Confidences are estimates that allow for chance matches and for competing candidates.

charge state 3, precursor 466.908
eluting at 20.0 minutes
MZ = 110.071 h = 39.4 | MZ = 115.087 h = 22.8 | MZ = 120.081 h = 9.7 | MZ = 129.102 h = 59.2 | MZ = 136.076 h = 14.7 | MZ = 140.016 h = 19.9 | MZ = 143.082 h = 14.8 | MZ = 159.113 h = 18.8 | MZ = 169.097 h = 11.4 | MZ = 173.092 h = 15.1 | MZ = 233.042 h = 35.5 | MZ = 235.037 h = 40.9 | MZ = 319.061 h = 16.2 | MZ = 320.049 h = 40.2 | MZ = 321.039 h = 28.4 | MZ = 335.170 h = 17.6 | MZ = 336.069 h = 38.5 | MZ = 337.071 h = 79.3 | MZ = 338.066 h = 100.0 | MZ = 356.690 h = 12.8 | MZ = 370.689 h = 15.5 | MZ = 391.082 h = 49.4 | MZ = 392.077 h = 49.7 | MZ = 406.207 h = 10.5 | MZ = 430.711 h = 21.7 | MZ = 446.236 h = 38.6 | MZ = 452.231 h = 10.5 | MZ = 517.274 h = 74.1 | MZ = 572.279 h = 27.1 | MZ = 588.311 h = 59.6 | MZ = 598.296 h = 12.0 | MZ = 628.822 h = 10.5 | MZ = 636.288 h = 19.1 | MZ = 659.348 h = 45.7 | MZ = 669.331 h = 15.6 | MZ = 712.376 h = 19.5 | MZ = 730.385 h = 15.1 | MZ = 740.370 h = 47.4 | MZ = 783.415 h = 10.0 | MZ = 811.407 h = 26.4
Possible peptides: {"AAGRESPAAAAAREA": 0.99}
Chemical formula: C56H95N21O21; From protein: EP300-interacting inhibitor of differentiation 2 (EID2, Q8N6I1); Protein positions: 89-103; Taxon: Homo sapiens; Residues whose order the peaks leave open: G3-S6, A12-A15
Annotation:
446.236: y_4
517.274: y_5
588.311: y_6
659.348: y_7
730.385: y_8
628.822: y_13^2+
143.082: b_2
572.279: b_6
669.331: b_7
335.170: b_7^2+
740.370: b_8
370.689: b_8^2+
811.407: b_9
406.207: b_9^2+
712.376: y_8-H2O
356.690: y_8-H2O^2+
115.087: a_2
783.415: a_9

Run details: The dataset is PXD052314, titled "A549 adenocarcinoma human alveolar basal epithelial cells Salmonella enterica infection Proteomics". Species listed for the study: Escherichia coli and Homo sapiens. Experimental condition: strain: A549; material: cells. There was no protease digestion in this experiment. Instrument: Orbitrap Exploris 480, HCD.